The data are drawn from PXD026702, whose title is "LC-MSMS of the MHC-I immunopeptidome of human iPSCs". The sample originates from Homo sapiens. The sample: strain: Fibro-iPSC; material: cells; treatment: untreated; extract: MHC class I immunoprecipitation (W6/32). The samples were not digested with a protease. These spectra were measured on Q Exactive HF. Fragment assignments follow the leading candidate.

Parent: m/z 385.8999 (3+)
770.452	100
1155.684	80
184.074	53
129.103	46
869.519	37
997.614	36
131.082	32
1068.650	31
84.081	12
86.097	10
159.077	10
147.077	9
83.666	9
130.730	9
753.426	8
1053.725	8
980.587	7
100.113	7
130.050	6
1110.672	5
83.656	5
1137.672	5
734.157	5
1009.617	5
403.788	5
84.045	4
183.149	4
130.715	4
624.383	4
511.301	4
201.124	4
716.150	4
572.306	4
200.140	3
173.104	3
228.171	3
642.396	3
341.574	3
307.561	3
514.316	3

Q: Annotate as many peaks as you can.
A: 84.045 immonium E-H2O, 84.081 immonium K-NH3, 86.097 immonium L/I, 130.050 y1-NH3, 131.082 a2, 147.077 y1, 159.077 b2, 200.140 internal-AK, 228.171 internal-KV, 511.301 internal-PERK, 624.383 internal-PERKL, 753.426 y6-NH3, 770.452 y6, 869.519 y7, 980.587 y8-NH3, 997.614 y8, 1009.617 b9, 1068.650 y9, 1155.684 precursor

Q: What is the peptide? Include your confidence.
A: SAKVPERKLQ
Probability: 99%
Runners-up: -

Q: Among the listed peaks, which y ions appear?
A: y1, y6, y7, y8 and y9.

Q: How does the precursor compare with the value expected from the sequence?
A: The error is +0.6 ppm relative to the theoretical m/z of 385.8997.

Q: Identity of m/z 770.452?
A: Identity of m/z 770.452: y6 - the last 6 residues (PERKLQ), charge 1+.

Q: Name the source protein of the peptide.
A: Nucleolar and coiled-body phosphoprotein 1 (NOLC1, Q14978), residues 60 to 69.